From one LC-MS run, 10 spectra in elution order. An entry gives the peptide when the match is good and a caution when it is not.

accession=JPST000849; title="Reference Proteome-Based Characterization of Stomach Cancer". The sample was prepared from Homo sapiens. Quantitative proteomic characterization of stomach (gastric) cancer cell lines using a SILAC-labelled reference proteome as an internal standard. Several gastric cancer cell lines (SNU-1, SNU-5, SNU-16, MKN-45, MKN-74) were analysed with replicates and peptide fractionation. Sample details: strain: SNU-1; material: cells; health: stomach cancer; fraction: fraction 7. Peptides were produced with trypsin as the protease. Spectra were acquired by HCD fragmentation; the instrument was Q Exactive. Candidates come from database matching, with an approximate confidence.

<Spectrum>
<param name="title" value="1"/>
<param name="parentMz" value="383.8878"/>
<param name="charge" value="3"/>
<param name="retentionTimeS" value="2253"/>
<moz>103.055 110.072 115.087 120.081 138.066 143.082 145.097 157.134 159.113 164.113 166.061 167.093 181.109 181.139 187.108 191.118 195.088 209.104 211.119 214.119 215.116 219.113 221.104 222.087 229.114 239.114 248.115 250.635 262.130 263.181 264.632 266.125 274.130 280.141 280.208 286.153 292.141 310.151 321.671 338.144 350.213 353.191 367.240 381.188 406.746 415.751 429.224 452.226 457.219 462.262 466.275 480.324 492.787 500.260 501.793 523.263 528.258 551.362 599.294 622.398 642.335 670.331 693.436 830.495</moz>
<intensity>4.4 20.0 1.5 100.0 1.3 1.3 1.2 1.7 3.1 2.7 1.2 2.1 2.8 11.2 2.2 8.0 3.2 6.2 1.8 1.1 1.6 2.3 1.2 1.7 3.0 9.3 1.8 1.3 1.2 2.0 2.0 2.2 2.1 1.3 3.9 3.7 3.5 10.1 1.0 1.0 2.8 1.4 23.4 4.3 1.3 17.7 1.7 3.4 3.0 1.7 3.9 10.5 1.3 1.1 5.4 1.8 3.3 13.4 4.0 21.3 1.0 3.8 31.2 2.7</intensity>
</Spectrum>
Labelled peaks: {"imm. H": 110.072, "AA-CO internal": 115.087, "imm. F": 120.081, "AA internal": 143.082, "SV-CO internal": 159.113, "y1-NH3": 164.113, "HA-CO internal": 181.109, "y1": 181.139, "SV internal": 187.108, "a2": 191.118, "HA internal": 209.104, "TH-CO internal": 211.119, "AAA internal": 214.119, "b2": 219.113, "TH-H2O internal": 221.104, "b4^2+": 229.114, "TH internal": 239.114, "y2-NH3": 263.181, "b5^2+": 264.632, "HAA internal": 280.141, "y2": 280.208, "ATH-H2O internal": 292.141, "ATH internal": 310.151, "y3-NH3": 350.213, "y3": 367.240, "ATHA internal": 381.188, "y8-H2O^2+": 406.746, "y8^2+": 415.751, "a4": 429.224, "b4": 457.219, "y9^2+": 466.275, "y4": 480.324, "y10-H2O^2+": 492.787, "a5": 500.260, "y10^2+": 501.793, "b5": 528.258, "y5": 551.362, "b6": 599.294, "y6": 622.398, "a7": 642.335, "b7": 670.331, "y7": 693.436, "y8": 830.495}
Plausible peptides:
1. FATHAAALSVR[+6.0201] (99%)
Share of listed intensity explained: 90% | From protein: Splicing factor, proline- and glutamine-rich (SFPQ, P23246) | Taxon: Homo sapiens | Order not fixed by the main ion series: none

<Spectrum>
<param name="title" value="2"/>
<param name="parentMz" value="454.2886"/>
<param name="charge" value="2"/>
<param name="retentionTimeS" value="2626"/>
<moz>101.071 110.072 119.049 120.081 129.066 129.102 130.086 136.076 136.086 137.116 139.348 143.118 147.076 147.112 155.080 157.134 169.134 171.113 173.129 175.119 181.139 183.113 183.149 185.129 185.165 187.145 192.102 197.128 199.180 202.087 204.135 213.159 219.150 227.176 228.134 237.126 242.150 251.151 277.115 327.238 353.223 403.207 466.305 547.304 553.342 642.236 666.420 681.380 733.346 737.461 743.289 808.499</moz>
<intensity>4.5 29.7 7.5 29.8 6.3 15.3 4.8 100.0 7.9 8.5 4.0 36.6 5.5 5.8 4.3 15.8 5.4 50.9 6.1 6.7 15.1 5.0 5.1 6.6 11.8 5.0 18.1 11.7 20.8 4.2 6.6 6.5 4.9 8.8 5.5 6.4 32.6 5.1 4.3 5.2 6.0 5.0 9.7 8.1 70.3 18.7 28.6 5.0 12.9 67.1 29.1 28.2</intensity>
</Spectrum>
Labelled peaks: {"a2": 143.118, "AI-CO internal": 157.134, "b2": 171.113, "y1": 181.139, "AI internal": 185.129, "b3": 242.150, "y3": 353.223, "y4": 466.305, "y5": 553.342, "y6": 666.420, "y7": 737.461, "y8": 808.499}
Plausible peptides:
1. VAAISLATR[+6.0201] (99%)
Share of listed intensity explained: 44% | From protein: ATP-dependent RNA helicase DHX33 (DHX33, Q9H6R0) | Taxon: Homo sapiens | Order not fixed by the main ion series: A7-T8

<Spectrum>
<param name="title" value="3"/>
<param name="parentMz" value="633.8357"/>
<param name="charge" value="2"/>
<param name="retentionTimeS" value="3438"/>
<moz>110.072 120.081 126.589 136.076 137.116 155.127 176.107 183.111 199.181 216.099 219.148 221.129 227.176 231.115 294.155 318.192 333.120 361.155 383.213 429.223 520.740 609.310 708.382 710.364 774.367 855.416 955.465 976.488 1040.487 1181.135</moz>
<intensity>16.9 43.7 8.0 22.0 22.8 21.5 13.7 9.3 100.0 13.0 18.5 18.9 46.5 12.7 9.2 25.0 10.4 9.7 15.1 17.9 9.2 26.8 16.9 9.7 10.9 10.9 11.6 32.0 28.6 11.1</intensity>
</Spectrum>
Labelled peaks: {"imm. Y": 136.076, "y1-H2O": 137.116, "y1": 155.127, "a2": 199.181, "b2": 227.176, "y2": 318.192, "ANM[+15.9949] internal": 333.120, "NM[+15.9949]V internal": 361.155, "y3-NH3": 429.223, "y4": 609.310, "y5": 708.382, "y6": 855.416, "y8": 1040.487}
Plausible peptides:
1. LLANM[+15.9949]VYQYK[+8.0142] (99%)
Share of listed intensity explained: 58% | From protein: Proteasome subunit beta type-5 (PSMB5, P28074) | Taxon: Homo sapiens | Order not fixed by the main ion series: A3-N4, Y7-Q8

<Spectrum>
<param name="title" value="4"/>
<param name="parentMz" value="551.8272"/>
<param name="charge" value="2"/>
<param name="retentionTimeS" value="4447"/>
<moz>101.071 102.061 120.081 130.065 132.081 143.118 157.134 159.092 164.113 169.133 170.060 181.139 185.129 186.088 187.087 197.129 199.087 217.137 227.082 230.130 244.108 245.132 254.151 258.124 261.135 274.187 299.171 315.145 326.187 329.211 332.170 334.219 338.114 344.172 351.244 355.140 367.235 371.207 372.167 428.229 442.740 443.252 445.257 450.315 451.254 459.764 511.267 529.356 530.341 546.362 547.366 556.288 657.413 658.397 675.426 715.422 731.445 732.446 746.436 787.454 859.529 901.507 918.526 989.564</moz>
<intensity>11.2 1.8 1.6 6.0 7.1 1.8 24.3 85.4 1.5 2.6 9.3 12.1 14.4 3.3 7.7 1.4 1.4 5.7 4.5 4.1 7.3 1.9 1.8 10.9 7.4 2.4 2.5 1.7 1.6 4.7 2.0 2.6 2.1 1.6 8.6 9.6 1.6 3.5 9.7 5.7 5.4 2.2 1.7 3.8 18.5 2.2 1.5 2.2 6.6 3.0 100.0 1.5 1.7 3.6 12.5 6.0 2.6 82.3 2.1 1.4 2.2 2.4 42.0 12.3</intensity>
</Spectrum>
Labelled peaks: {"imm. Q": 101.071, "a2": 157.134, "imm. W": 159.092, "y1-NH3": 164.113, "PV-CO internal": 169.133, "y1": 181.139, "b2": 185.129, "GQ internal": 186.088, "PV internal": 197.129, "AW-CO internal": 230.130, "WG internal": 244.108, "PVG internal": 254.151, "AW internal": 258.124, "y5^2+": 274.187, "AWG internal": 315.145, "y3-NH3": 334.219, "y3": 351.244, "PVGL internal": 367.235, "b3": 371.207, "WGQ internal": 372.167, "b4": 428.229, "y4": 450.315, "y8-NH3^2+": 451.254, "y8^2+": 459.764, "y5-NH3": 530.341, "y5": 547.366, "b5": 556.288, "y6-NH3": 658.397, "y6": 675.426, "y7-NH3": 715.422, "y7": 732.446, "y8-NH3": 901.507, "y8": 918.526, "y9": 989.564}
Plausible peptides:
1. LAWGQPVGLR[+6.0201] (99%)
Share of listed intensity explained: 83% | From protein: Glutamine--tRNA ligase (QARS1, P47897) | Taxon: Homo sapiens | Order not fixed by the main ion series: G8-L9

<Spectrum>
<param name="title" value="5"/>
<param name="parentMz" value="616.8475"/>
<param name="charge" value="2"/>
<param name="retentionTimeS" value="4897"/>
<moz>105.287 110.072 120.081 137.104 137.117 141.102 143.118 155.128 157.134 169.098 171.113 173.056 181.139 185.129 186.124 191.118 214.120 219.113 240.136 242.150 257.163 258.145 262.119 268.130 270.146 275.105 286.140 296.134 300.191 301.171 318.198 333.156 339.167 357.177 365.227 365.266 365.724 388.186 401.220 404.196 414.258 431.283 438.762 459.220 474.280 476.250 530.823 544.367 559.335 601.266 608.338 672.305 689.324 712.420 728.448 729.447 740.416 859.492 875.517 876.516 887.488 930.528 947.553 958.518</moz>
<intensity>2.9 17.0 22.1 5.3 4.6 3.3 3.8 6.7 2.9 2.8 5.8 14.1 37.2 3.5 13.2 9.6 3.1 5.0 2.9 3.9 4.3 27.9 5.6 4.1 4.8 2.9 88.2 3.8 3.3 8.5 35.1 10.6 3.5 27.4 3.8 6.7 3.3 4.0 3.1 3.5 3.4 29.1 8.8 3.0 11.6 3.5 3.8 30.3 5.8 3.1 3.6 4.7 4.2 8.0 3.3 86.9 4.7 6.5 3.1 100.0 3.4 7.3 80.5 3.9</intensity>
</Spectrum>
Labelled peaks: {"imm. H": 110.072, "imm. F": 120.081, "GL-CO internal": 143.118, "LA-CO internal": 157.134, "GL internal": 171.113, "b2": 173.056, "y1": 181.139, "LA internal": 185.129, "AF-CO internal": 191.118, "AF internal": 219.113, "GLA internal": 242.150, "a3": 258.145, "FN internal": 262.119, "b3-H2O": 268.130, "b3": 286.140, "y2-H2O": 300.191, "y2-NH3": 301.171, "y2": 318.198, "AFN internal": 333.156, "b4-H2O": 339.167, "b4": 357.177, "y6^2+": 365.227, "AFNA internal": 404.196, "y3-NH3": 414.258, "y3": 431.283, "y7^2+": 438.762, "y8^2+": 474.280, "y9^2+": 530.823, "y4": 544.367, "y10^2+": 559.335, "b6-NH3": 601.266, "parent-NH3^2+": 608.338, "b7-NH3": 672.305, "b7": 689.324, "y6-NH3": 712.420, "y6": 729.447, "y7-NH3": 859.492, "y7": 876.516, "y8-NH3": 930.528, "y8": 947.553}
Plausible peptides:
1. DGLAFNALIHR[+6.0201] (99%)
Share of listed intensity explained: 88% | Order not fixed by the main ion series: N6-A7

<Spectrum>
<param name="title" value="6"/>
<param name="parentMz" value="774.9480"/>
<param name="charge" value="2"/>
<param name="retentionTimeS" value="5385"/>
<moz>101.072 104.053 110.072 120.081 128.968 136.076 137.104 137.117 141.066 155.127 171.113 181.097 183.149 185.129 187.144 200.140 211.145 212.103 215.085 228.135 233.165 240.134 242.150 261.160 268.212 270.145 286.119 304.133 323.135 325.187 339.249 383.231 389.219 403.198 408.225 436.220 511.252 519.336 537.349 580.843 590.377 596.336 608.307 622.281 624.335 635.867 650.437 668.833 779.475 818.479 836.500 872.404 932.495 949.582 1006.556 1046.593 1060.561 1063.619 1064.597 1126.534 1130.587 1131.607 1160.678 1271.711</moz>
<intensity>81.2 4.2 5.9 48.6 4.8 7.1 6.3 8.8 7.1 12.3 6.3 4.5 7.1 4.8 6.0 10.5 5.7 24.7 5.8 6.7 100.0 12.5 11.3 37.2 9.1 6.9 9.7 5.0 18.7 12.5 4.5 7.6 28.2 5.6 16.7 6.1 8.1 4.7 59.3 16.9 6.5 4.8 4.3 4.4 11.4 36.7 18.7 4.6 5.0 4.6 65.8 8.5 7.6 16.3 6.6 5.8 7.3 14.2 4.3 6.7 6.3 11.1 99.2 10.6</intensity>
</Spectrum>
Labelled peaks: {"imm. Q": 101.072, "imm. F": 120.081, "y1-H2O": 137.117, "y1": 155.127, "IG internal": 171.113, "LP-CO internal": 183.149, "AL internal": 185.129, "NI-CO internal": 200.140, "LP internal": 211.145, "PN internal": 212.103, "NI internal": 228.135, "a2": 233.165, "IQ internal": 242.150, "b2": 261.160, "y2": 268.212, "PTA internal": 270.145, "PNI internal": 325.187, "y3": 339.249, "LPTA internal": 383.231, "b3": 389.219, "PNIGE internal": 511.252, "y5-H2O": 519.336, "y5": 537.349, "y11^2+": 580.843, "PNIGEL internal": 624.335, "y12-H2O^2+": 635.867, "y6": 650.437, "y7": 779.475, "y8": 836.500, "y9": 949.582, "y10-NH3": 1046.593, "y10": 1063.619, "y11": 1160.678, "y12-NH3": 1271.711}
Plausible peptides:
1. FIQPNIGELPTALK[+8.0142] (99%)
Share of listed intensity explained: 79% | From protein: Cytoskeleton-associated protein 5 (CKAP5, Q14008) | Taxon: Homo sapiens | Order not fixed by the main ion series: F1-I2, P10-T11

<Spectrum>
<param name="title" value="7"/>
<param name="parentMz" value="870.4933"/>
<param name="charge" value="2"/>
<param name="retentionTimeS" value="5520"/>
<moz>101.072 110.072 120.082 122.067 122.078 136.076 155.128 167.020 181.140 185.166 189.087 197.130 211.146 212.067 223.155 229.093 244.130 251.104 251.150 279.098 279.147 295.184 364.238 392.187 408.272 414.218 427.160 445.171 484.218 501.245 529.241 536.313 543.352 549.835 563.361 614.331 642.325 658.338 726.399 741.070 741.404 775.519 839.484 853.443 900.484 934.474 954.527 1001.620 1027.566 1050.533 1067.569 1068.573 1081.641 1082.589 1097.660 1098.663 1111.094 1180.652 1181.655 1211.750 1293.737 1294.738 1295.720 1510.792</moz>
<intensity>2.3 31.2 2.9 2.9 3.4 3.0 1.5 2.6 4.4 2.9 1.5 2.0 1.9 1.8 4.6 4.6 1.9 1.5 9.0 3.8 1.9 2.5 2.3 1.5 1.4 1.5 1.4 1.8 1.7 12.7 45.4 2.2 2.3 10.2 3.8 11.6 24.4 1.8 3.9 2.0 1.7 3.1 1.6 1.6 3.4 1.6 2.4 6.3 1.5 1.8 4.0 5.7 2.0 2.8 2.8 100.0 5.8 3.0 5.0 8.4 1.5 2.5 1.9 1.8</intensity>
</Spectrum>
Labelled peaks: {"imm. H": 110.072, "imm. Y": 136.076, "y1": 181.140, "VP internal": 197.130, "LP internal": 211.146, "LH-CO internal": 223.155, "a2": 251.104, "LH internal": 251.150, "b2": 279.098, "LHL internal": 364.238, "b3": 392.187, "YLH internal": 414.218, "a4": 501.245, "b4": 529.241, "PPEIV internal": 536.313, "y10^2+": 549.835, "y5": 563.361, "a5": 614.331, "b5": 642.325, "y7": 775.519, "y9": 1001.620, "y10-NH3": 1081.641, "y10": 1098.663, "y11": 1211.750}
Plausible peptides:
1. DYLHLPPEIVPATLR[+6.0201] (99%)
Share of listed intensity explained: 75% | From protein: Small ribosomal subunit protein eS10 (RPS10, P46783) | Taxon: Homo sapiens | Order not fixed by the main ion series: D1-Y2, P7-E8, I9-V10, P11-L14

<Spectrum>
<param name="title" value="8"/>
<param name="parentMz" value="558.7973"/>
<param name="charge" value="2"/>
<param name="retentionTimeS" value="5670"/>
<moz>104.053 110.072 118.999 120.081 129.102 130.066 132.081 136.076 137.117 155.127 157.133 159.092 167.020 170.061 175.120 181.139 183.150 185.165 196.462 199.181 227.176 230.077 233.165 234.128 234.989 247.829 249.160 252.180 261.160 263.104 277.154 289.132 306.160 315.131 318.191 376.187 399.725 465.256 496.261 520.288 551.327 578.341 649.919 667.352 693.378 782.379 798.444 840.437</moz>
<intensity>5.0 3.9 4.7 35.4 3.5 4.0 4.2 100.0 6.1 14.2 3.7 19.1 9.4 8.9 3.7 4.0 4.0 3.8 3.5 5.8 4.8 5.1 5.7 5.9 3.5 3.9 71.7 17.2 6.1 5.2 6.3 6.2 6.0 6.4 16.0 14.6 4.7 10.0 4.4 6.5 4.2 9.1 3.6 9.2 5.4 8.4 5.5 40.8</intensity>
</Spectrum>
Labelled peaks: {"imm. F": 120.081, "imm. Y": 136.076, "y1-H2O": 137.117, "y1": 155.127, "IF-CO internal": 233.165, "a2": 249.160, "IF internal": 261.160, "FD internal": 263.104, "b2": 277.154, "y2": 318.191, "IFD internal": 376.187, "y3": 465.256, "y4": 578.341, "y5": 693.378, "y6": 840.437}
Plausible peptides:
1. YIFDLFYK[+8.0142] (99%)
Share of listed intensity explained: 64% | From protein: Protein BUD31 homolog (BUD31, P41223) | Taxon: Homo sapiens | Order not fixed by the main ion series: Y1-I2

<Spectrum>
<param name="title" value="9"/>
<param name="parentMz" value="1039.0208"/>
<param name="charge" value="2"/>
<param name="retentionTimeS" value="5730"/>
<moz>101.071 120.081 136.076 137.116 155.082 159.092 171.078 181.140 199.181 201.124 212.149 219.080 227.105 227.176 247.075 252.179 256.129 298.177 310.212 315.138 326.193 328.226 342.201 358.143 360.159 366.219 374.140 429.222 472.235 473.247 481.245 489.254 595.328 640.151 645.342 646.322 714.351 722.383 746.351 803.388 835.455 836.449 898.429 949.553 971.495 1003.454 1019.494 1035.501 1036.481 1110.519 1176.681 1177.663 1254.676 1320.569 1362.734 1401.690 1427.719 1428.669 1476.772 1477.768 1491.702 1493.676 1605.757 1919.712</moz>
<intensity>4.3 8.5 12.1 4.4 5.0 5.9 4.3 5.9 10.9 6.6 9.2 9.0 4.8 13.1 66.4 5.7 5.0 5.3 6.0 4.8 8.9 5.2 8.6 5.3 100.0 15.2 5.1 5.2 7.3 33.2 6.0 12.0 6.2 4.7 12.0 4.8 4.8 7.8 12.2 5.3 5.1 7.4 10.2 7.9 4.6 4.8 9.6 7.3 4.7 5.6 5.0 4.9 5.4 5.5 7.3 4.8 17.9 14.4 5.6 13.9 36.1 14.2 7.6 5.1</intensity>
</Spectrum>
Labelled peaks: {"imm. Y": 136.076, "y1-H2O": 137.116, "II-CO internal": 199.181, "y2": 212.149, "a2": 219.080, "PE internal": 227.105, "II internal": 227.176, "b2": 247.075, "y3": 326.193, "PEM internal": 358.143, "b3": 360.159, "y4-NH3": 472.235, "b4": 473.247, "y4": 489.254, "y6": 645.342, "y14^2+": 746.351, "y10": 1035.501, "y14": 1491.702}
Plausible peptides:
1. DMIILPEMVGSM[+15.9949]VGVYNGK[+8.0142] (60%)
2. DMIILPEM[+15.9949]VGSMVGVYNGK[+8.0142] (40%)
Localization is not certain.
From protein: Small ribosomal subunit protein uS19 (RPS15, P62841) | Taxon: Homo sapiens

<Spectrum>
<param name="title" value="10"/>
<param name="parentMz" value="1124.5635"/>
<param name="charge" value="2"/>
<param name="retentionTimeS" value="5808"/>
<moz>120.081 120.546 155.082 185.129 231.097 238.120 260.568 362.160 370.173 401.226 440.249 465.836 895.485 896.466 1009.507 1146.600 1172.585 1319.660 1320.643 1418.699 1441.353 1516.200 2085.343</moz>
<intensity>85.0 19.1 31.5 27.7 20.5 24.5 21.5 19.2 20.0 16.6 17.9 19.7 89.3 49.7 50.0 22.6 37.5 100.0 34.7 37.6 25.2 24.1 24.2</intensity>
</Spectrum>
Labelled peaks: {"imm. F": 120.081, "b2": 185.129, "PSAN internal": 370.173, "y7": 895.485, "y8": 1009.507, "y9": 1172.585, "y10": 1319.660, "y11": 1418.699}
Plausible peptides:
1. IAFPSANEVFYNPVQEFNR[+6.0201] (90%)
Share of listed intensity explained: 55% | From protein: tRNA (guanine(26)-N(2))-dimethyltransferase (TRMT1, Q9NXH9) | Taxon: Homo sapiens | Order not fixed by the main ion series: I1-A2, F3-E8, P13-R19